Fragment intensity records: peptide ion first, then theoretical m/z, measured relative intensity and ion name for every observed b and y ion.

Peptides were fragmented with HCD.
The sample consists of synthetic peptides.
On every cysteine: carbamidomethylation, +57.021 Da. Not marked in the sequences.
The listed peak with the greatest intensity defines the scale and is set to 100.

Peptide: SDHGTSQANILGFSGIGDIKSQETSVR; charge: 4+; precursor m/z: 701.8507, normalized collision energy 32
Ion at 175.119, int. 33 [y1]; Ion at 203.066, int. 2 [b2]; Ion at 274.187, int. 7 [y2]; Ion at 340.125, int. 9 [b3]; Ion at 357.146, int. 7 [b7++]
Ion at 360.188, int. 7 [y6++]; Ion at 361.219, int. 7 [y3]; Ion at 392.665, int. 15 [b8++]; Ion at 397.147, int. 5 [b4]; Ion at 449.686, int. 34 [b9++]
Ion at 462.267, int. 13 [y4]; Ion at 467.751, int. 16 [y8++]; Ion at 498.194, int. 14 [b5]; Ion at 506.228, int. 28 [b10++]; Ion at 524.293, int. 17 [y9++]
Ion at 581.807, int. 5 [y10++]; Ion at 585.226, int. 9 [b6]; Ion at 591.310, int. 12 [y5]; Ion at 610.318, int. 35 [y11++]; Ion at 666.859, int. 15 [y12++]
Ion at 695.370, int. 47 [y13++]; Ion at 713.285, int. 25 [b7]; Ion at 719.368, int. 18 [y6]; Ion at 738.886, int. 62 [y14++]; Ion at 784.322, int. 31 [b8]
Ion at 806.400, int. 72 [y7]; Ion at 812.420, int. 25 [y15++]; Ion at 840.931, int. 100 [y16++]; Ion at 897.473, int. 45 [y17++]; Ion at 898.365, int. 81 [b9]
Ion at 934.495, int. 41 [y8]; Ion at 1011.449, int. 26 [b10]; Ion at 1047.579, int. 27 [y9]; Ion at 1162.606, int. 9 [y10]; Ion at 1219.628, int. 48 [y11]
Ion at 1389.733, int. 4 [y13]

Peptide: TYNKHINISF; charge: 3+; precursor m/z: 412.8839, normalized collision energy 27
Ion at 166.086, int. 100 [y1]; Ion at 253.118, int. 9 [y2]; Ion at 265.118, int. 6 [b2]; Ion at 436.225, int. 31 [b7++]; Ion at 480.245, int. 4 [y4]
Ion at 492.767, int. 7 [b8++]; Ion at 536.283, int. 21 [b9++]; Ion at 644.315, int. 3 [b5]; Ion at 757.399, int. 4 [b6]; Ion at 871.442, int. 6 [b7]

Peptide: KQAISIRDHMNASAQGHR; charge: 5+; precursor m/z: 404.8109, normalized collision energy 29
Ion at 110.071, int. 39 [immonium H]; Ion at 156.593, int. 16 [y2++]; Ion at 175.119, int. 69 [y1]; Ion at 185.103, int. 11 [y3++]; Ion at 219.114, int. 2 [y6+++]
Ion at 249.133, int. 9 [y4++]; Ion at 257.161, int. 3 [b2]; Ion at 284.651, int. 9 [y5++]; Ion at 312.178, int. 30 [y2]; Ion at 324.487, int. 3 [y9+++]
Ion at 328.167, int. 16 [y6++]; Ion at 328.198, int. 4 [b3]; Ion at 350.533, int. 5 [b9+++]; Ion at 363.686, int. 16 [y7++]; Ion at 369.199, int. 100 [y3]
Ion at 394.213, int. 10 [b10+++]; Ion at 420.707, int. 15 [y8++]; Ion at 432.228, int. 30 [b11+++]; Ion at 455.907, int. 15 [b12+++]; Ion at 456.767, int. 12 [b8++]
Ion at 484.917, int. 9 [b13+++]; Ion at 497.258, int. 42 [y4]; Ion at 525.296, int. 44 [b9++]; Ion at 527.255, int. 22 [y14+++]; Ion at 551.283, int. 18 [b15+++]
Ion at 568.295, int. 26 [y5]; Ion at 590.816, int. 9 [b10++]; Ion at 647.838, int. 7 [b11++]; Ion at 655.327, int. 30 [y6]; Ion at 683.356, int. 4 [b12++]
Ion at 726.364, int. 6 [y7]; Ion at 726.872, int. 4 [b13++]; Ion at 840.407, int. 6 [y8]

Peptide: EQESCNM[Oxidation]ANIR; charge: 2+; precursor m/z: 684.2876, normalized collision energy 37
Ion at 175.119, int. 91 [y1]; Ion at 258.108, int. 51 [b2]; Ion at 288.203, int. 58 [y2]; Ion at 367.684, int. 2 [y6++]; Ion at 387.151, int. 7 [b3]
Ion at 402.246, int. 67 [y3]; Ion at 447.700, int. 7 [y7++]; Ion at 473.283, int. 100 [y4]; Ion at 620.318, int. 37 [y5]; Ion at 734.361, int. 63 [y6]
Ion at 894.392, int. 33 [y7]; Ion at 981.424, int. 47 [y8]; Ion at 1110.467, int. 35 [y9]

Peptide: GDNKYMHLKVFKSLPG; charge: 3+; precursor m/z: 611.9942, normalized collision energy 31
Ion at 173.056, int. 3 [b2]; Ion at 173.092, int. 100 [y2]; Ion at 286.176, int. 4 [y3]; Ion at 415.194, int. 1 [b4]; Ion at 423.682, int. 6 [b7++]
Ion at 438.271, int. 6 [y8++]; Ion at 480.224, int. 4 [b8++]; Ion at 501.303, int. 3 [y5]; Ion at 544.271, int. 4 [b9++]; Ion at 593.805, int. 4 [b10++]
Ion at 628.863, int. 2 [y11++]; Ion at 648.372, int. 6 [y6]; Ion at 667.340, int. 2 [b11++]; Ion at 709.297, int. 4 [b6]; Ion at 710.394, int. 6 [y12++]
Ion at 731.387, int. 6 [b12++]; Ion at 747.440, int. 5 [y7]; Ion at 831.445, int. 19 [b14++]; Ion at 831.463, int. 19 [y14++]; Ion at 846.356, int. 6 [b7]
Ion at 875.535, int. 5 [y8]; Ion at 959.440, int. 5 [b8]

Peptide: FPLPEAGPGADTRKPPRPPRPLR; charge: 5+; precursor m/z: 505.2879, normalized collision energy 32
Ion at 175.119, int. 8 [y1]; Ion at 245.128, int. 41 [b2]; Ion at 358.213, int. 9 [b3]; Ion at 490.976, int. 66 [y12+++]; Ion at 572.004, int. 13 [y15+++]
Ion at 604.355, int. 17 [y16+++]; Ion at 623.362, int. 43 [y17+++]; Ion at 647.041, int. 100 [y18+++]; Ion at 690.056, int. 54 [y19+++]; Ion at 722.407, int. 20 [y20+++]

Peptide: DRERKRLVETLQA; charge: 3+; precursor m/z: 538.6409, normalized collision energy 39
Ion at 218.114, int. 44 [y2]; Ion at 272.135, int. 19 [b2]; Ion at 279.143, int. 17 [b4++]; Ion at 401.178, int. 16 [b3]; Ion at 421.241, int. 13 [b6++]
Ion at 527.317, int. 18 [b8++]; Ion at 591.839, int. 73 [b9++]; Ion at 642.363, int. 82 [b10++]; Ion at 698.905, int. 100 [b11++]; Ion at 762.934, int. 14 [b12++]

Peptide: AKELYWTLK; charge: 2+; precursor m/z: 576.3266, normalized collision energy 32
Ion at 147.113, int. 20 [y1]; Ion at 200.139, int. 44 [b2]; Ion at 260.197, int. 14 [y2]; Ion at 329.182, int. 23 [b3]; Ion at 355.697, int. 1 [y5++]
Ion at 361.245, int. 27 [y3]; Ion at 442.266, int. 6 [b4]; Ion at 446.732, int. 1 [b7++]; Ion at 540.808, int. 32 [y8++]; Ion at 547.324, int. 27 [y4]
Ion at 605.329, int. 4 [b5]; Ion at 710.387, int. 34 [y5]; Ion at 791.409, int. 2 [b6]; Ion at 823.471, int. 40 [y6]; Ion at 892.456, int. 3 [b7]
Ion at 952.514, int. 100 [y7]; Ion at 1005.540, int. 2 [b8]; Ion at 1080.609, int. 2 [y8]

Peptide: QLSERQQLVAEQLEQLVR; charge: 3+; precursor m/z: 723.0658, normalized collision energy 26
Ion at 175.119, int. 30 [y1]; Ion at 242.150, int. 17 [b2]; Ion at 274.187, int. 26 [y2]; Ion at 329.182, int. 2 [b3]; Ion at 371.696, int. 7 [b6++]
Ion at 379.232, int. 3 [y6++]; Ion at 387.271, int. 16 [y3]; Ion at 435.725, int. 23 [b7++]; Ion at 443.261, int. 6 [y7++]; Ion at 492.267, int. 44 [b8++]
Ion at 507.783, int. 4 [y8++]; Ion at 515.330, int. 31 [y4]; Ion at 541.801, int. 30 [b9++]; Ion at 543.301, int. 6 [y9++]; Ion at 577.320, int. 17 [b10++]
Ion at 592.835, int. 4 [y10++]; Ion at 614.326, int. 2 [b5]; Ion at 641.841, int. 13 [b11++]; Ion at 644.373, int. 89 [y5]; Ion at 705.870, int. 23 [b12++]
Ion at 742.384, int. 9 [b6]; Ion at 757.457, int. 67 [y6]; Ion at 762.412, int. 12 [b13++]; Ion at 826.934, int. 7 [b14++]; Ion at 855.487, int. 3 [y14++]
Ion at 870.443, int. 11 [b7]; Ion at 885.515, int. 48 [y7]; Ion at 890.963, int. 6 [b15++]; Ion at 920.008, int. 4 [y15++]; Ion at 947.505, int. 10 [b16++]
Ion at 963.524, int. 70 [y16++]; Ion at 983.527, int. 20 [b8]; Ion at 997.039, int. 3 [b17++]; Ion at 1014.558, int. 50 [y8]; Ion at 1020.066, int. 8 [y17++]
Ion at 1082.595, int. 23 [b9]; Ion at 1085.595, int. 100 [y9]; Ion at 1153.632, int. 10 [b10]; Ion at 1184.663, int. 22 [y10]; Ion at 1282.675, int. 9 [b11]
Ion at 1297.747, int. 3 [y11]; Ion at 1410.734, int. 2 [b12]

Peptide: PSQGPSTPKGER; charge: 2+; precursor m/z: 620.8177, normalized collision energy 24
Ion at 175.119, int. 20 [y1]; Ion at 185.092, int. 15 [b2]; Ion at 313.151, int. 38 [b3]; Ion at 361.183, int. 15 [y3]; Ion at 370.172, int. 40 [b4]
Ion at 464.746, int. 14 [y9++]; Ion at 528.775, int. 100 [y10++]; Ion at 572.291, int. 95 [y11++]; Ion at 586.331, int. 50 [y5]; Ion at 655.305, int. 12 [b7]
Ion at 774.410, int. 20 [y7]; Ion at 871.463, int. 68 [y8]; Ion at 928.485, int. 89 [y9]; Ion at 1056.543, int. 12 [y10]; Ion at 1066.516, int. 13 [b11]
Ion at 1143.575, int. 15 [y11]

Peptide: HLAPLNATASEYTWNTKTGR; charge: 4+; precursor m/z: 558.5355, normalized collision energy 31
Ion at 175.119, int. 32 [y1]; Ion at 232.140, int. 9 [y2]; Ion at 251.150, int. 40 [b2]; Ion at 266.666, int. 3 [b5++]; Ion at 322.187, int. 8 [b3]
Ion at 323.687, int. 13 [b6++]; Ion at 333.188, int. 20 [y3]; Ion at 338.690, int. 5 [y6++]; Ion at 359.206, int. 14 [b7++]; Ion at 409.730, int. 10 [b8++]
Ion at 431.730, int. 21 [y7++]; Ion at 448.218, int. 8 [y11+++]; Ion at 461.283, int. 12 [y4]; Ion at 482.254, int. 37 [y8++]; Ion at 562.331, int. 16 [y5]
Ion at 563.786, int. 73 [y9++]; Ion at 628.307, int. 35 [y10++]; Ion at 646.367, int. 61 [b6]; Ion at 667.334, int. 11 [b18+++]; Ion at 671.823, int. 100 [y11++]
Ion at 676.374, int. 27 [y6]; Ion at 707.341, int. 72 [y12++]; Ion at 717.404, int. 38 [b7]; Ion at 757.865, int. 22 [y13++]; Ion at 818.452, int. 7 [b8]
Ion at 862.453, int. 24 [y7]; Ion at 963.501, int. 22 [y8]; Ion at 1126.564, int. 10 [y9]